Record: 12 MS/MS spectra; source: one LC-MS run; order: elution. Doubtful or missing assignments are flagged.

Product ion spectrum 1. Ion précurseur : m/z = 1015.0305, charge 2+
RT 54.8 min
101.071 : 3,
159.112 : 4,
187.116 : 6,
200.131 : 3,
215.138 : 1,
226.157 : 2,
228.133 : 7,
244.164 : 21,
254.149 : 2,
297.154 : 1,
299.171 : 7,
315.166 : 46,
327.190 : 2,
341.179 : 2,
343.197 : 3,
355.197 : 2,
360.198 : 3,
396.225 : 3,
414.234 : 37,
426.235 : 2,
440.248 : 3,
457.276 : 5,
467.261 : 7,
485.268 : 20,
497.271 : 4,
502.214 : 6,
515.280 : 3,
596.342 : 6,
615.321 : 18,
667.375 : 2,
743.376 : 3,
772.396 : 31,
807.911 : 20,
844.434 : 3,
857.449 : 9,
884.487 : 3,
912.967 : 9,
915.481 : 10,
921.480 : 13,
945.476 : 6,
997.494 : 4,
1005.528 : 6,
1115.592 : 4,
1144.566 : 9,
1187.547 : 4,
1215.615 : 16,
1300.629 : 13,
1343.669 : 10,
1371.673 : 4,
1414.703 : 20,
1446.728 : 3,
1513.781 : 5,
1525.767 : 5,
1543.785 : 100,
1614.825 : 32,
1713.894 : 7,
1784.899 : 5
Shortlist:
1. TIQATVAQAQATTQPSAGQR as its M+1 isotope (99%)
Modifications: none | Calculated mass: 2027.0396 Da | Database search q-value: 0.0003 | Neutral mass: 2028.046 Da (M+1 peak)
Explained peaks:
101.07,Imm-Q
215.14,b2
299.17,internal VAQ
343.20,b3
360.20,y3
396.23,b4-H2O
414.23,b4
497.27,b5-H2O
515.28,b5
596.34,b6-H2O
615.32,y6
667.38,b7-H2O
743.38,y7
807.91,y16++
844.43,y8
884.49,b9
945.48,y9
1005.53,p-H2O++
1144.57,y11
1215.62,y12
1343.67,y13
1414.70,y14
1513.78,y15
1614.83,y16
Apparently also in the isolation window: SVQVAPTETTVGKDEELPK [z=2] - y2 244.16, b3 315.17, b5 485.27, y8 915.48, y10 1115.59, y13 1446.73, y14 1543.79, y16 1713.89, b17 1784.90

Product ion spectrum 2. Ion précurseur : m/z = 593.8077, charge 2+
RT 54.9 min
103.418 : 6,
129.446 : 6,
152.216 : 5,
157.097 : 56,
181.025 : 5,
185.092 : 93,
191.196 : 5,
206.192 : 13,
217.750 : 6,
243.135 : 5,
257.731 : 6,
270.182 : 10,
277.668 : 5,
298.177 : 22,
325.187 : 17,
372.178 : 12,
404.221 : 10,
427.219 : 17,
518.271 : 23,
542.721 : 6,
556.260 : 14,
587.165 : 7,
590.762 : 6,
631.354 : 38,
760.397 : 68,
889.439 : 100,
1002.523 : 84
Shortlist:
1. [+26.0157]-SALEELNQTR (85%)
2. something unlisted (15%)
Modifications: an acetaldehyde adduct on the N-terminus | Calculated mass: 1185.5990 Da | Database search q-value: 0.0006 | Neutral mass: 1185.601 Da
Explained peaks:
157.10,a2
185.09,b2
243.14,internal LE
270.18,a3
298.18,b3
372.18,internal LEE
404.22,y3
427.22,b4
518.27,y4
556.26,b5
631.35,y5
760.40,y6
889.44,y7
1002.52,y8

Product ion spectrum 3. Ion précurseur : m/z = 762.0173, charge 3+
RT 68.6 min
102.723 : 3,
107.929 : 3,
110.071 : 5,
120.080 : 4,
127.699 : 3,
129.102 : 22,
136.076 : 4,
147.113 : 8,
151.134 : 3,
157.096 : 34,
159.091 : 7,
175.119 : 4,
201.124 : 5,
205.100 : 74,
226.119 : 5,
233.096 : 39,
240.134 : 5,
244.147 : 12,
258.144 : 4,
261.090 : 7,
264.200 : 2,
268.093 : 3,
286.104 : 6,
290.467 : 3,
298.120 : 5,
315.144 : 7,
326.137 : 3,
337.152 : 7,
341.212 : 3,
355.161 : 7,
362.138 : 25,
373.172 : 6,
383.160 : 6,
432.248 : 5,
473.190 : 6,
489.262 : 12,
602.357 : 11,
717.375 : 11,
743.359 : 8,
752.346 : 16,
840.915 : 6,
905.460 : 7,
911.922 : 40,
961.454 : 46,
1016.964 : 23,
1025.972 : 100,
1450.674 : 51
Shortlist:
1. TMEVDEKPQEDYTDIGGLDK as its M+1 isotope (90%)
Modifications: none | Calculated mass: 2282.0260 Da | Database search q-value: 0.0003 | Neutral mass: 2283.030 Da (M+1 peak)
Explained peaks:
129.10,y1-H2O
136.08,Imm-Y
147.11,y1
205.10,a2
226.12,internal PQ
233.10,b2
240.13,internal EK-H2O
258.14,internal EK
261.09,internal ME
337.15,internal PQE-H2O
355.16,internal PQE
362.14,b3
373.17,internal DEK
432.25,y4
473.19,internal EVDE
489.26,y5
602.36,y6
717.38,y7
911.92,y16++
961.45,y17++
1016.96,y18-H2O++
1025.97,y18++
1450.67,y13

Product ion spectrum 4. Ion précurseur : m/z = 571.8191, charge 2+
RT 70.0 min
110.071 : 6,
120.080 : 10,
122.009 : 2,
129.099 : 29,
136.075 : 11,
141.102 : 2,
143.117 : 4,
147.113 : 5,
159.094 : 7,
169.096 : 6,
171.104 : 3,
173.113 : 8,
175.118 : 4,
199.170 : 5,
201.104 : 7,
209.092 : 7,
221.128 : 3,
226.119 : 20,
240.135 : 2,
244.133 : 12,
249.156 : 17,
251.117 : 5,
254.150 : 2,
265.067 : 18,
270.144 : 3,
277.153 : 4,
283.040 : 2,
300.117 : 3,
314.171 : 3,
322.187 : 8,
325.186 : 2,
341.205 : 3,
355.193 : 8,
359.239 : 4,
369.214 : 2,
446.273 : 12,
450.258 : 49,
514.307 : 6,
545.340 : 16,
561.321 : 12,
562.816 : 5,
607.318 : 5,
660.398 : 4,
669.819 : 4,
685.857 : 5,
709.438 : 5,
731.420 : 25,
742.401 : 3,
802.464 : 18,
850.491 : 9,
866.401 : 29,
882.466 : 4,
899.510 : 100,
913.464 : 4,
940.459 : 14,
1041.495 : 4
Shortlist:
1. DKPAWVSIAR (99%)
Modifications: none | Calculated mass: 1141.6244 Da | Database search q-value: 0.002 | Neutral mass: 1141.624 Da
Explained peaks:
141.10,internal PA-CO
159.09,Imm-W
169.10,internal PA
175.12,y1
226.12,b2-H2O
244.13,b2
359.24,y3
446.27,y4
450.26,y8++
514.31,y9++
545.34,y5
562.82,p-H2O++
731.42,y6
802.46,y7
899.51,y8

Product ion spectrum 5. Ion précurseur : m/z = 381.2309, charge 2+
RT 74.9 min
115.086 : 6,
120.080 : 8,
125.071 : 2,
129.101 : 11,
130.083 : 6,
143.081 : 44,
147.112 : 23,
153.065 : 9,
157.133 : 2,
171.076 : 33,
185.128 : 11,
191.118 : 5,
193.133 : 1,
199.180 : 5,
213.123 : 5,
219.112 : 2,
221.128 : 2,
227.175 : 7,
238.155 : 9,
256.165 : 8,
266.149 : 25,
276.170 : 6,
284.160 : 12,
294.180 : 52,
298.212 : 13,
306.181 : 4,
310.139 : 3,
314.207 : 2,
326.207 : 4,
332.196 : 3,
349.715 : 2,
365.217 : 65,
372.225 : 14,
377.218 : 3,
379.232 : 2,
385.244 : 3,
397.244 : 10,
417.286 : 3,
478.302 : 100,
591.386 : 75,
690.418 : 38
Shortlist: no peptide assigned
Neutral mass: 760.447 Da

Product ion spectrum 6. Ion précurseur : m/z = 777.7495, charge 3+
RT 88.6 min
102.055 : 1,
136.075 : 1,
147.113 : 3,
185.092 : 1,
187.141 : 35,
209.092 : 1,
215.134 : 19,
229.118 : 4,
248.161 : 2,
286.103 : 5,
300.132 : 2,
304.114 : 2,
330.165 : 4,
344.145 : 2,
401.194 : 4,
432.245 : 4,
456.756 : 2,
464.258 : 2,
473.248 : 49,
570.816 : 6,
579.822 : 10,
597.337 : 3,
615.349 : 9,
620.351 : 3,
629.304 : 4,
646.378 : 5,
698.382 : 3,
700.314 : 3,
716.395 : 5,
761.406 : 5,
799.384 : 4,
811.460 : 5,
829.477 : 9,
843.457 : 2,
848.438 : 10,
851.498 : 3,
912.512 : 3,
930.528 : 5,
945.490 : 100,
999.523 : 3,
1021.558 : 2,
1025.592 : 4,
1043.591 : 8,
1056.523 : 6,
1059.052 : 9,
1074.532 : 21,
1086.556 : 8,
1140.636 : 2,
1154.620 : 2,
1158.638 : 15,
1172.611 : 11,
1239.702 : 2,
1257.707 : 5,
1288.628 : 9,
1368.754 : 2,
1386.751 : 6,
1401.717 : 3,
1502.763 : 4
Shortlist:
1. TLTGK[+114.0429]TITLDVEPSDTIDAVK (75%)
2. something unlisted (25%)
Neutral mass: 2330.227 Da
Explained peaks:
102.06,Imm-E
147.11,y1
185.09,internal PS
229.12,internal LD
286.10,internal SDT-H2O
304.11,internal SDT
330.17,internal TLD
344.15,internal DVE
432.25,y4
473.25,y9++
570.82,b10-H2O++
579.82,b10++
597.34,b5-H2O
615.35,b5
620.35,b11-H2O++
646.38,y6
698.38,b6-H2O
716.40,b6
761.41,y7
811.46,b7-H2O
829.48,b7
848.44,y8
912.51,b8-H2O
930.53,b8
945.49,y9
999.52,y18-H2O++
1025.59,b9-H2O
1056.52,y10-H2O
1059.05,y19++
1074.53,y10
1140.64,b10-H2O
1158.64,b10
1239.70,b11-H2O
1257.71,b11
1288.63,y12
1386.75,b12
1401.72,y13
1502.76,y14

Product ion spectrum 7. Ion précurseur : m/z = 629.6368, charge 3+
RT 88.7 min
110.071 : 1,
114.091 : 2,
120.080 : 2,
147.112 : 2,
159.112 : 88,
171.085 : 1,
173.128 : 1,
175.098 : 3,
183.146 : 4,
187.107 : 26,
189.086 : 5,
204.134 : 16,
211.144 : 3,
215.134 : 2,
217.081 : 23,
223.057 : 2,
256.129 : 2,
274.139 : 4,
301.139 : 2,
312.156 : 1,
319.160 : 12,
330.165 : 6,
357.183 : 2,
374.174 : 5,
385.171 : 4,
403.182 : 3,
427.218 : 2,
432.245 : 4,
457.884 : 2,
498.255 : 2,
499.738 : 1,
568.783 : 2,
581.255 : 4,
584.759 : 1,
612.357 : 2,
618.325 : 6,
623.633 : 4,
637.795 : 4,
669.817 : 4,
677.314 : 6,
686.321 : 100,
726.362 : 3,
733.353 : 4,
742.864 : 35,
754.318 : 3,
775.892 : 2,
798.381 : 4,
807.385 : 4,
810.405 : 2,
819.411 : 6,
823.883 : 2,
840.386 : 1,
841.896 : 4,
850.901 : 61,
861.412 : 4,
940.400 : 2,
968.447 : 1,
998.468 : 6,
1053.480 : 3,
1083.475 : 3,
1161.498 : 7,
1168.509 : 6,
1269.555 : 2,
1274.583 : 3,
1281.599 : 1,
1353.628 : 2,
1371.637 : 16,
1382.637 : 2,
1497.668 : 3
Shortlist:
1. VDSTIPFEFMMLVN[+0.9840]DK (50%)
2. something unlisted (50%)
Neutral mass: 1885.889 Da
Explained peaks:
120.08,Imm-F
147.11,y1
187.11,a2
189.09,y3++
211.14,internal IP
274.14,a3
374.17,internal PFE
385.17,b4-H2O
403.18,b4
498.26,b5-H2O
499.74,y8++
623.63,p-H2O+++
637.80,y10++
677.31,y11-H2O++
686.32,y11++
742.86,y12++
998.47,y8
1274.58,y10
1353.63,y11-H2O
1371.64,y11

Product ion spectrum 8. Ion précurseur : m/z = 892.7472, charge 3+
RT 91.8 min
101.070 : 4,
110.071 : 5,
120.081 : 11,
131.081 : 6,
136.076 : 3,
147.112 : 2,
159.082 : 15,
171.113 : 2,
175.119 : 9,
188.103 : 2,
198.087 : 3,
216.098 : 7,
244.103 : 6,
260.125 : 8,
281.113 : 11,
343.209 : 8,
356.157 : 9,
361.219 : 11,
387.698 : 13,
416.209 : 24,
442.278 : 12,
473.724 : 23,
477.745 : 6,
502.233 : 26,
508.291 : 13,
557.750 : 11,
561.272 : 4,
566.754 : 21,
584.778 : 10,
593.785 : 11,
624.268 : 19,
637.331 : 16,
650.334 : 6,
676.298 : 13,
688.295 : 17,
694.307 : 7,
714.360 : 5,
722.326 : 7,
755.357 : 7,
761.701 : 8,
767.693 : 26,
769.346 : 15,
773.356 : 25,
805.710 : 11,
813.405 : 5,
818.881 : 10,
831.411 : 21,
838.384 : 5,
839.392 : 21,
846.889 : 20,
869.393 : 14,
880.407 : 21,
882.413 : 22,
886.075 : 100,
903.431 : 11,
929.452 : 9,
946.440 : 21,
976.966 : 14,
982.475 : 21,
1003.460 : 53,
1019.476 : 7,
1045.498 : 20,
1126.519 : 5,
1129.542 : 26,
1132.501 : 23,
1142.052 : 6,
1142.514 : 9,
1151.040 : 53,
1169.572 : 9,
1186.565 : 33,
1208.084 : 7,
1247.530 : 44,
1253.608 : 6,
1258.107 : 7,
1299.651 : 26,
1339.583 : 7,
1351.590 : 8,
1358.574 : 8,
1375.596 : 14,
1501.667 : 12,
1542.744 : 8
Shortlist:
1. SATNPNHFLFGLQDEGN[+0.9840]GHEFSVR as its M+2 isotope (90%)
Modifications: deamidation on N17 | Calculated mass: 2673.2208 Da | Neutral mass: 2675.220 Da (M+2 peak)
Explained peaks:
101.07,Imm-Q
110.07,Imm-H
120.08,Imm-F
131.08,a2
171.11,internal GL
175.12,y1
188.10,internal TN-CO
198.09,internal TN-H2O
216.10,internal TN
260.13,b3
343.21,y3-H2O
356.16,b4-H2O
361.22,y3
387.70,y6++
416.21,y7++
473.72,y8++
502.23,y9++
508.29,y4
557.75,y10-H2O++
566.75,y10++
584.78,b11-H2O++
593.79,b11++
624.27,y11++
637.33,y5
650.33,b12++
688.30,y12++
714.36,b13++
722.33,b7
773.36,y14++
805.71,y21+++
813.41,y7-H2O
831.41,y7
838.38,y15-NH3++
839.39,y22+++
846.89,y15++
869.39,b8
886.08,p-H2O+++
903.43,y16++
946.44,y8
976.97,y17++
982.48,b9
1003.46,y9
1045.50,y18++
1129.54,b10
1132.50,y10
1142.05,y20-H2O++
1142.51,y20-NH3++
1151.04,y20++
1186.57,b11
1247.53,y11
1299.65,b12
1358.57,y12-NH3
1375.60,y12
1542.74,b14

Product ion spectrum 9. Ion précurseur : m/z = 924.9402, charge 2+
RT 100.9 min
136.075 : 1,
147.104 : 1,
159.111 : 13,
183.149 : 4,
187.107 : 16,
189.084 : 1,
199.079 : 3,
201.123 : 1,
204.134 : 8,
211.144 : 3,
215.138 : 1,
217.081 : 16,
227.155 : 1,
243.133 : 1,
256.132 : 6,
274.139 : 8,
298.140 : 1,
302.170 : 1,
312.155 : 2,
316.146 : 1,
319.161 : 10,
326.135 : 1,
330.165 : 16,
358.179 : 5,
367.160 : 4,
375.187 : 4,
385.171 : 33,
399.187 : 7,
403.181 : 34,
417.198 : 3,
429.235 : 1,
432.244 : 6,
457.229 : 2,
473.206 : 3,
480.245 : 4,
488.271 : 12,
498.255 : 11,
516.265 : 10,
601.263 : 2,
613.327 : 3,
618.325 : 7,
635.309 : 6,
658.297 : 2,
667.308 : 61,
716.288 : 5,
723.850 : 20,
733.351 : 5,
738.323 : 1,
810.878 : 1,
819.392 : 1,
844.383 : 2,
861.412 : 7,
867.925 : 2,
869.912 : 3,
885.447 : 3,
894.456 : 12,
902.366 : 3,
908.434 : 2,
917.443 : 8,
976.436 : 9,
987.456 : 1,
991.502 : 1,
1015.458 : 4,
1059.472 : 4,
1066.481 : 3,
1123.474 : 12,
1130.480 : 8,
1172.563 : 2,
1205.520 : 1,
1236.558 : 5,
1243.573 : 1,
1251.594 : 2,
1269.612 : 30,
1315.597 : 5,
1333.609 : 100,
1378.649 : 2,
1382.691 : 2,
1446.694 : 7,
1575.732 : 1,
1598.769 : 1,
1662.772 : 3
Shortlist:
1. SVSEIKMEYQQQINK with an aluminium ion in place of three protons (+23.958 Da); the site is not settled (40%)
2. something unlisted (60%)
Neutral mass: 1847.866 Da
Explained peaks:
136.08,Imm-Y
159.11,a2
187.11,b2
189.08,internal SE-CO
215.14,internal EI-CO
217.08,internal SE
243.13,internal EI
274.14,b3
312.16,internal SEI-H2O
330.17,internal SEI
375.19,a4
385.17,b4-H2O
403.18,b4
429.24,internal VSEI
488.27,a5
498.26,b5-H2O
516.27,b5
601.26,b10-H2O++
613.33,y5-NH3
667.31,y10++
723.85,y11++
738.32,b12++
1205.52,y9
1315.60,y10-H2O
1333.61,y10
1446.69,y11
1575.73,y12
1662.77,y13

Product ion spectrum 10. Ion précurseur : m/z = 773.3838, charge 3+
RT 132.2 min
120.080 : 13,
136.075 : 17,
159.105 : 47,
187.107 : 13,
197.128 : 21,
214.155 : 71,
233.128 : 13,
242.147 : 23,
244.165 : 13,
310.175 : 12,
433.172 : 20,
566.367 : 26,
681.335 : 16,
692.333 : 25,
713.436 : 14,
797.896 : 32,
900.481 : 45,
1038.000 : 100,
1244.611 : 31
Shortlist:
1. QIPYGDIEGVWTYIHFSYK as its M+2 isotope (60%)
2. something unlisted (40%)
Neutral mass: 2317.130 Da (M+2 peak)
Explained peaks:
120.08,Imm-F
136.08,Imm-Y
214.16,a2
242.15,b2
310.18,y2
433.17,internal PYGD
681.34,y5
692.33,y17+++
1038.00,y17++
1244.61,y9

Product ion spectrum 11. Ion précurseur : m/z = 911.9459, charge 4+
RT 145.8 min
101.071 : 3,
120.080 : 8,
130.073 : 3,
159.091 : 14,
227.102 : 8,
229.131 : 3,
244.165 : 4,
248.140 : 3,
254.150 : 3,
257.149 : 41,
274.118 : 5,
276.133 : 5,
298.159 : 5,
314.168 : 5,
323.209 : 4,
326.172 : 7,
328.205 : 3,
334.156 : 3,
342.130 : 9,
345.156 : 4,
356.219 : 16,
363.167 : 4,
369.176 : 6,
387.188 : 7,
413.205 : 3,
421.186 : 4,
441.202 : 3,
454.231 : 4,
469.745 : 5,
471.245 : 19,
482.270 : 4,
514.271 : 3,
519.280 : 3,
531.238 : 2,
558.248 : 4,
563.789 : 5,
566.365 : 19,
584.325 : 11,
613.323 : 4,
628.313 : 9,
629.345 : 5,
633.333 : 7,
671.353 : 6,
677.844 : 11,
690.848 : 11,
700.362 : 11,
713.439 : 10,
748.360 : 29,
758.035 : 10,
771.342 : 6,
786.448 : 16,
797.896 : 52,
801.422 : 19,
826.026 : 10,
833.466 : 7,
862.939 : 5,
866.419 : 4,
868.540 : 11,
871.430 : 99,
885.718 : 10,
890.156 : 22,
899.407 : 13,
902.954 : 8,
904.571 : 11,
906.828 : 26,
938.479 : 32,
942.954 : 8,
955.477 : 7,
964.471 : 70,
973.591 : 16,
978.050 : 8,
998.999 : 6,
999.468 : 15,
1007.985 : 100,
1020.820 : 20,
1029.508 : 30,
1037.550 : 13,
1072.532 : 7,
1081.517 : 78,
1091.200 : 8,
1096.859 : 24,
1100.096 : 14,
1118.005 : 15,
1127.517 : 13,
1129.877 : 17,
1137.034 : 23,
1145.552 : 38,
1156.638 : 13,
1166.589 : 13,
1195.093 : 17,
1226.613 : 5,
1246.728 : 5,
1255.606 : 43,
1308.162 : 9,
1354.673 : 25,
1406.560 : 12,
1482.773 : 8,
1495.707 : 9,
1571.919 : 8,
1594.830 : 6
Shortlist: no confident match
Neutral mass: 3643.754 Da

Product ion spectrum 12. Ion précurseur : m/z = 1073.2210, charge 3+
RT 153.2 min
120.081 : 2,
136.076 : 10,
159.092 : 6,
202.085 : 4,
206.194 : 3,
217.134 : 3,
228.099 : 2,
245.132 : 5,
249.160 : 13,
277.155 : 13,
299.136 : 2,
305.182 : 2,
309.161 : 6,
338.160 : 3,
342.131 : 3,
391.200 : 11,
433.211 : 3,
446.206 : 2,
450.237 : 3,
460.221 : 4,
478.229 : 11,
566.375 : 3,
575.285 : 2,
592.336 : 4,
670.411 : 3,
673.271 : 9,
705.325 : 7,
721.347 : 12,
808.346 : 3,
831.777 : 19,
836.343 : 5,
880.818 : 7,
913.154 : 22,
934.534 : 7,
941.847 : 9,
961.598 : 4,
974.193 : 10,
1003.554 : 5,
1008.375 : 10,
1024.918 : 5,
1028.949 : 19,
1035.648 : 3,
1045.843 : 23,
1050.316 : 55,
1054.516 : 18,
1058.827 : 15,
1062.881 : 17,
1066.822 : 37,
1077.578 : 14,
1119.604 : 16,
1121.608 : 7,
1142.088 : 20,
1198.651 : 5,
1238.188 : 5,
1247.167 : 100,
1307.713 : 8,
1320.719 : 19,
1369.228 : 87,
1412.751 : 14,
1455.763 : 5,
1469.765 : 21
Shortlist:
1. YLNSPFPIESSLLQGISDHINAEISSGVVK as its M+3 isotope (90%)
Modifications: none | Calculated mass: 3213.6558 Da | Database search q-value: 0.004 | Neutral mass: 3216.641 Da (M+3 peak)
Explained peaks:
120.08,Imm-F
136.08,Imm-Y
202.09,internal NS
249.16,a2
277.16,b2
299.14,internal NSP
391.20,b3
446.21,internal NSPF
450.24,a4
460.22,b4-H2O
478.23,b4
575.29,b5
705.33,b6-NH3
1003.55,y10
1077.58,y21++
1142.09,y22++
1198.65,y23++
1247.17,y24++
1320.72,y25++
1369.23,y26++
1412.75,y27++
1455.76,y14
1469.77,y28++

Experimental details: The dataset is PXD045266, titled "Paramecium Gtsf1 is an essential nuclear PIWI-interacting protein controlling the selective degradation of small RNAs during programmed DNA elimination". The sample was taken from Paramecium triaurelia. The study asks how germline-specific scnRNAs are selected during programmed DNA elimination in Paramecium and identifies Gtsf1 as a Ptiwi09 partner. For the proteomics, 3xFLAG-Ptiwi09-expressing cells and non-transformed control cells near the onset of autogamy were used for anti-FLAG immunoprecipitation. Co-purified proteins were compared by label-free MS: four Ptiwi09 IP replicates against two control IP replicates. Experimental condition: strain: 51; material: whole cells; time: about 1.5 h before onset of autogamy; extract: anti-FLAG immunoprecipitation. The proteins were cleaved with trypsin. Note that the instrument was LTQ Orbitrap Elite.